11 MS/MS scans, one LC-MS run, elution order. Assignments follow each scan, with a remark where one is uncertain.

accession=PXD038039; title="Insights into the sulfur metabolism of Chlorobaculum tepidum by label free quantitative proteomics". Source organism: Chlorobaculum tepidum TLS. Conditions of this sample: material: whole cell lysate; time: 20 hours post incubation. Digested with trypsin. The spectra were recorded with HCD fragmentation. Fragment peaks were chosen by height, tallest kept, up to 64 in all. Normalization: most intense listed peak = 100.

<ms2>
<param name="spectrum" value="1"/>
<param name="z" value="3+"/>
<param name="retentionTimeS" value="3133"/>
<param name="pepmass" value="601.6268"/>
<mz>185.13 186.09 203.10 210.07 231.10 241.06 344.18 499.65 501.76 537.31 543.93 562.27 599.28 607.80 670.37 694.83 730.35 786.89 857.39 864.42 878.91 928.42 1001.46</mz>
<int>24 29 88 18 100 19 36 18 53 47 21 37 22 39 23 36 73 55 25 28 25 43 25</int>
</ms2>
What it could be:
#1 TELASSPDKPADD[Dehydrated]RYR (0.20)
#2 TELASSPDKPAD[Dehydrated]DRYR (0.20)
The fragments leave the site open.
Explained peaks for the leading candidate: 501.76 [y8++], 607.80 [y10++], 694.83 [y12++], 730.35 [y13++], 786.89 [y14++], 231.10 [b2+], 344.18 [b3+], 857.39 [y7-NH3+], 599.28 [y10-NH3++], 203.10 [a2+], 185.13 [int(LA)]

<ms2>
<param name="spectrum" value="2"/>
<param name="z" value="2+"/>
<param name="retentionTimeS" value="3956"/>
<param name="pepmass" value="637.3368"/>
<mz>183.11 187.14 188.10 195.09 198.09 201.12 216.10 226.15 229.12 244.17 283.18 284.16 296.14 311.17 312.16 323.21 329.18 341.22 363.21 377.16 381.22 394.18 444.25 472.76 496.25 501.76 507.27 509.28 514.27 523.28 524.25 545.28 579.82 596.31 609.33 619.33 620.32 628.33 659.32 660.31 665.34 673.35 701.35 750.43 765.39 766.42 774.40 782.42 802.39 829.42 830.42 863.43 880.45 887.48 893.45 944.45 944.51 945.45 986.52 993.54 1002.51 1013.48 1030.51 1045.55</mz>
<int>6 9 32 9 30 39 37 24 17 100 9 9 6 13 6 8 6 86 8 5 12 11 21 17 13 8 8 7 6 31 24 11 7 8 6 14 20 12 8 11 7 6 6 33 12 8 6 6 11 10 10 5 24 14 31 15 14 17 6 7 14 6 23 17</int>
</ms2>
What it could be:
#1 DLTGHLQQHPK (0.99)
Precursor error: +1.2 ppm
Explained intensity: 55%
Explained peaks: 244.17 [y2+], 381.22 [y3+], 509.28 [y4+], 750.43 [y6+], 887.48 [y7+], 444.25 [y7++], 944.51 [y8+], 472.76 [y8++], 1045.55 [y9+], 523.28 [y9++], 579.82 [y10++], 229.12 [b2+], 524.25 [b5+], 765.39 [b7+], 893.45 [b8+], 1030.51 [b9+], 226.15 [y2-H2O+], 363.21 [y3-H2O+], 620.32 [y5-NH3+], 514.27 [y9-H2O++], 312.16 [b3-H2O+], 1013.48 [b9-NH3+], 201.12 [a2+], 496.25 [a5+], 1002.51 [a9+], 628.33 [precursor-H2O++], 195.09 [int(GH)], 296.14 [int(TGH)], 394.18 [int(QQH)], 507.27 [int(HLQQ)]

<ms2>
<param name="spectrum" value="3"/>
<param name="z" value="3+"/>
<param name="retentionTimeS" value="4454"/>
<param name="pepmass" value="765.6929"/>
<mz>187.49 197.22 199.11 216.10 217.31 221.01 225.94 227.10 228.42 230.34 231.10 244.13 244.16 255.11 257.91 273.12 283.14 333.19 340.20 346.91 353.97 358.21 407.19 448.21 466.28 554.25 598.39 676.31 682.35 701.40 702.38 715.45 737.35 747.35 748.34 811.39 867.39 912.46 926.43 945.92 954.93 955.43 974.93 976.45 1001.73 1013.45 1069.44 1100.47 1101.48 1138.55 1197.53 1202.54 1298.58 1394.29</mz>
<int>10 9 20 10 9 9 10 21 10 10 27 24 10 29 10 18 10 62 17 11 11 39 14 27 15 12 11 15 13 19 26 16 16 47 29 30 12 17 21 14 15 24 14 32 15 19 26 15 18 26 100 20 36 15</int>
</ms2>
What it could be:
#1 AGSGIGFYDKTPSSDESEYRK isolated at M+1 (0.99)
Explained intensity: 36%
Explained peaks: 466.28 [y3+], 682.35 [y5+], 811.39 [y6+], 926.43 [y7+], 1013.45 [y8+], 1100.47 [y9+], 1197.53 [y10+], 1298.58 [y11+], 954.93 [y16++], 216.10 [b3+], 273.12 [b4+], 945.92 [y16-H2O++], 255.11 [b4-H2O+], 676.31 [b14-NH3++], 407.19 [int(YDK)], 955.43 [y16++ isotope], 1101.48 [y9+ isotope]

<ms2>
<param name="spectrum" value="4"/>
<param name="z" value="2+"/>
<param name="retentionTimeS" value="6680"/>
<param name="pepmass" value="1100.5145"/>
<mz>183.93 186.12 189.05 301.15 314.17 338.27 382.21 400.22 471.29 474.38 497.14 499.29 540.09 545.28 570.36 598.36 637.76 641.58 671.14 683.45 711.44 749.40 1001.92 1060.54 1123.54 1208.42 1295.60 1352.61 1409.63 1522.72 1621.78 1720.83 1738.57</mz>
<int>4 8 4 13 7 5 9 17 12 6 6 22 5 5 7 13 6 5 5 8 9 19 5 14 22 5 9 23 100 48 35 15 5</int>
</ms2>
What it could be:
#1 MQGYTPLN[Deamidated]QREGGVMSQFR (0.10)
#2 MQGYTPLNQ[Deamidated]REGGVMSQFR (0.10)
#3 MQGYTPLNQREGGVMSQ[Deamidated]FR (0.05)
The fragments leave the site open.
Explained peaks for the leading candidate: 1409.63 [y12+], 1522.72 [y13+], 1720.83 [y15+]

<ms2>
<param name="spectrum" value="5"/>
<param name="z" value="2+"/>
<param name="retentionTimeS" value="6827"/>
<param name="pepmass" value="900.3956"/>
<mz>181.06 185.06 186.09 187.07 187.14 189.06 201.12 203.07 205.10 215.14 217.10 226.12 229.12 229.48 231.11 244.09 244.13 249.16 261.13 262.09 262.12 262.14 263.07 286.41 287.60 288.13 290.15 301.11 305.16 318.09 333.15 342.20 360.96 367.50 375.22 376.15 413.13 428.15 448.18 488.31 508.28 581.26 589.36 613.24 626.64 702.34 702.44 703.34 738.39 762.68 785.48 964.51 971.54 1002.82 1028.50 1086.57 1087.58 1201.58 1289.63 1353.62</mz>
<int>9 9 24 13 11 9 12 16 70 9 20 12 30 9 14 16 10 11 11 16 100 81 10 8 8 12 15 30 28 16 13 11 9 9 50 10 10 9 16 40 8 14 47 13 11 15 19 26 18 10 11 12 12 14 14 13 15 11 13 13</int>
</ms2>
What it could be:
#1 FGGADSDDADM[Oxidation]LTLIDK (0.90)
Precursor error: -9.1 ppm
Explained intensity: 68%
Explained peaks: 262.14 [y2+], 375.22 [y3+], 488.31 [y4+], 589.36 [y5+], 702.44 [y6+], 964.51 [y8+], 205.10 [b2+], 262.12 [b3+], 333.15 [b4+], 448.18 [b5+], 244.13 [y2-H2O+], 785.48 [y7-CH4SO+], 971.54 [y9-CH4SO+], 1086.57 [y10-CH4SO+], 305.16 [a4+], 185.06 [int(DS-H2O)], 186.09 [int(GGA)], 187.07 [int(AD)], 187.14 [int(LT-CO)], 201.12 [int(ID-CO)], 203.07 [int(DS)], 215.14 [int(LT)], 229.12 [int(ID)], 244.09 [int(GAD)], 261.13 [int(M[Oxidation]L)], 263.07 [int(DM[Oxidation])], 301.11 [int(GGAD)], 318.09 [int(DSD)], 342.20 [int(LID)], 376.15 [int(DM[Oxidation]L)], 1087.58 [y10-CH4SO+ isotope]

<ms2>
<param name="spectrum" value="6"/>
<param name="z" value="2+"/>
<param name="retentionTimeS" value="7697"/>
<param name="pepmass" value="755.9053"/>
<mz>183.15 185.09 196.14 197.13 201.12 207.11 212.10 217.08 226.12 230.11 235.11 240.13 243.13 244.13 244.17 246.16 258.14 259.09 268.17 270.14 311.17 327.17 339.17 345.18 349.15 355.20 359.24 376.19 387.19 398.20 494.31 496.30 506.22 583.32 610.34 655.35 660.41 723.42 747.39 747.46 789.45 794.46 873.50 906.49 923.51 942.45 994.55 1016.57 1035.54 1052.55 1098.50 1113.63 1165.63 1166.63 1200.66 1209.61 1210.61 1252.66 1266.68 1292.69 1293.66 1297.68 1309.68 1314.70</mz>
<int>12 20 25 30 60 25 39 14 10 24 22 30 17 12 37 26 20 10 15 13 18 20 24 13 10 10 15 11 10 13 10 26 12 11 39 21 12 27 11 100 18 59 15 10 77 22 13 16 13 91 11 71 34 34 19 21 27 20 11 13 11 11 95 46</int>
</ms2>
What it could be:
#1 TVGSLEEALNHIAR isolated at M+1 (0.99)
Explained intensity: 48%
Explained peaks: 246.16 [y2+], 359.24 [y3+], 496.30 [y4+], 610.34 [y5+], 723.42 [y6+], 794.46 [y7+], 923.51 [y8+], 1052.55 [y9+], 1165.63 [y10+], 583.32 [y10++], 1252.66 [y11+], 1309.68 [y12+], 655.35 [y12++], 201.12 [b2+], 258.14 [b3+], 345.18 [b4+], 906.49 [y8-NH3+], 240.13 [b3-H2O+], 327.17 [b4-H2O+], 226.12 [int(VGS-H2O)], 243.13 [int(LE)], 244.13 [int(VGS)], 259.09 [int(EE)], 387.19 [int(GSLE)], 1166.63 [y10+ isotope]

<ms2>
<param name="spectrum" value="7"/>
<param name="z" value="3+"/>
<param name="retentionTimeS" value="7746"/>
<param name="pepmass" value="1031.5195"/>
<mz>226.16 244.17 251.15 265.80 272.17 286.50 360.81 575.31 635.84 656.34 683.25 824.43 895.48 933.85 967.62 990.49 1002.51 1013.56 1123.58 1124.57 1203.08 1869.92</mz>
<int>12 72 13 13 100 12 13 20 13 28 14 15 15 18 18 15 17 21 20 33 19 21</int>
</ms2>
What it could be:
#1 GRLPAANGSAVEIEETTDGHIDGLITTEPK isolated at M+1 (0.40)
#2 GRLPAAN[Deamidated]GSAVEIEETTDGHIDGLITTEPK (0.20)
A deamidated peptide is hard to tell from a heavier isotope of the unmodified one.
Explained peaks for the leading candidate: 244.17 [y2+], 575.31 [y5+], 824.43 [b9+], 895.48 [b10+], 1123.58 [b12+], 226.16 [y2-H2O+]

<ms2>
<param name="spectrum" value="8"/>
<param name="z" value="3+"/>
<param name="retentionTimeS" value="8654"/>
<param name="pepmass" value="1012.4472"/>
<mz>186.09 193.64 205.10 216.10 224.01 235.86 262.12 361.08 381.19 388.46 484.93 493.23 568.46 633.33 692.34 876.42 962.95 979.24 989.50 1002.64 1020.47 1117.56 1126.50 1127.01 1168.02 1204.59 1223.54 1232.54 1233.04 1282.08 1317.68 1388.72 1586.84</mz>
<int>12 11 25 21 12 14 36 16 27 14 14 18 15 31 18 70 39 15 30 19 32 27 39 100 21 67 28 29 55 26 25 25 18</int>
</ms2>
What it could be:
#1 GFGFVEM[Oxidation]PDDAEANEAISQLNESSLNGR with a sodium ion in place of a proton (+21.982 Da); the site is not settled (0.40)
Explained peaks: 633.33 [y6+], 876.42 [y8+], 989.50 [y9+], 1117.56 [y10+], 1204.59 [y11+], 1317.68 [y12+], 1388.72 [y13+], 962.95 [y18++], 1020.47 [y19++], 1126.50 [y21++], 205.10 [b2+], 262.12 [b3+], 186.09 [int(AN)], 216.10 [int(SQ)], 1127.01 [y21++ isotope]

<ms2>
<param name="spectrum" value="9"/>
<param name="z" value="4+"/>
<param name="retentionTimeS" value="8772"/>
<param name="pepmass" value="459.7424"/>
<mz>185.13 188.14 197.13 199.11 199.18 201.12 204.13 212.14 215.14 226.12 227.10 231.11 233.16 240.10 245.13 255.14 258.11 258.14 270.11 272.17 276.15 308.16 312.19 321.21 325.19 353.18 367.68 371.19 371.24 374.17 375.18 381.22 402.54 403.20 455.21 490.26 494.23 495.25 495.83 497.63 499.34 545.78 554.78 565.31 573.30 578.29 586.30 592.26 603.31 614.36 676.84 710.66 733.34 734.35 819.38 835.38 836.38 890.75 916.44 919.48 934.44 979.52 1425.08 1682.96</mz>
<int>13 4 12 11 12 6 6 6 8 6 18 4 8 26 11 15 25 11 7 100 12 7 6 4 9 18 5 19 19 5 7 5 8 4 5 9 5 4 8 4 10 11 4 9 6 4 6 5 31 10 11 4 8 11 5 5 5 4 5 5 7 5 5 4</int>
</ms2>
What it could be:
#1 EQIIFPEIDIDKVPR, carrying an aluminium ion in place of three protons (+23.958 Da) at an undetermined site (0.90)
Explained peaks: 272.17 [y2+], 371.24 [y3+], 499.34 [y4+], 614.36 [y5+], 979.52 [y8+], 490.26 [y8++], 554.78 [y9++], 603.31 [y10++], 402.54 [y10+++], 676.84 [y11++], 258.11 [b2+], 371.19 [b3+], 255.14 [y2-NH3+], 545.78 [y9-H2O++], 240.10 [b2-H2O+], 353.18 [b3-H2O+], 197.13 [int(VP)], 199.11 [int(PE-CO)], 227.10 [int(PE)], 245.13 [int(FP)], 374.17 [int(FPE)], 592.26 [int(PEID[Cation:Al]I)]

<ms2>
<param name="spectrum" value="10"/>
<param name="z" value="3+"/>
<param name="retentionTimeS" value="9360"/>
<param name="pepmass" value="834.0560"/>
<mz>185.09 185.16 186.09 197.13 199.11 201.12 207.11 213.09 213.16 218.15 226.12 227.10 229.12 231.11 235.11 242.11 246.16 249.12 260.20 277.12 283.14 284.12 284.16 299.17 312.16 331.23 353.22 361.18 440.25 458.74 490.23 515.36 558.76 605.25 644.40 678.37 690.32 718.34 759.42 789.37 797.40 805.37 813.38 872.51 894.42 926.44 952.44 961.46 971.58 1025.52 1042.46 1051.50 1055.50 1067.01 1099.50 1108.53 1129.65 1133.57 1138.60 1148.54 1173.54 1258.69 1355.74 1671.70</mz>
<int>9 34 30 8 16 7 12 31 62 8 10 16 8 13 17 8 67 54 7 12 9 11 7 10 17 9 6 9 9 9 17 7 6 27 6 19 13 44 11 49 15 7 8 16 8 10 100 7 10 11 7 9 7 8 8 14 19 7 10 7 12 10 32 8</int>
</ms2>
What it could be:
#1 EFPDVKLEDFGN[Deamidated]GVYALDEDAR (0.95)
Precursor error: +0.8 ppm
Explained intensity: 41%
Explained peaks: 246.16 [y2+], 361.18 [y3+], 490.23 [y4+], 605.25 [y5+], 718.34 [y6+], 789.37 [y7+], 952.44 [y8+], 1051.50 [y9+], 1108.53 [y10+], 277.12 [b2+], 1055.50 [b9-H2O+], 249.12 [a2+], 312.16 [int(PDV)], 440.25 [int(PDVK)]

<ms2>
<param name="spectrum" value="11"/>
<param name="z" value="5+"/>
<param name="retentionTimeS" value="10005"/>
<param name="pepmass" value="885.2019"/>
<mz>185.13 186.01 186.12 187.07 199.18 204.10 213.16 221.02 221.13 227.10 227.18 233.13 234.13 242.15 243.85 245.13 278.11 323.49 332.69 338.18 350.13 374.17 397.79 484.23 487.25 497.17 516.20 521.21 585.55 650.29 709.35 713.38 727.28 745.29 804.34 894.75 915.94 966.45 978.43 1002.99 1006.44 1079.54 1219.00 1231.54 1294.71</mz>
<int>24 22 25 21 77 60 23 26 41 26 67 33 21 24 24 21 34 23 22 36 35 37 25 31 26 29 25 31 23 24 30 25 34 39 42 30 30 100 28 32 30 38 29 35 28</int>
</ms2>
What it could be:
#1 ISHEELEQLMIGYGYKPYFVEGDDPATMHQM[Oxidation]MAATMDR isolated at M+1 (0.20)
#2 ISHEELEQLMIGYGYKPYFVEGDDPATMHQMM[Oxidation]AATMDR isolated at M+1 (0.20)
#3 ISHEELEQLMIGYGYKPYFVEGDDPATMHQMMAATM[Oxidation]DR isolated at M+1 (0.10)
#4 ISHEELEQLMIGYGYKPYFVEGDDPATM[Oxidation]HQMMAATMDR isolated at M+1 (0.10)
The fragments leave the site open.
Explained peaks for the leading candidate: 804.34 [y14++], 338.18 [b3+], 709.35 [b6+], 966.45 [b8+], 1079.54 [b9+], 1006.44 [y9-CH4SO+]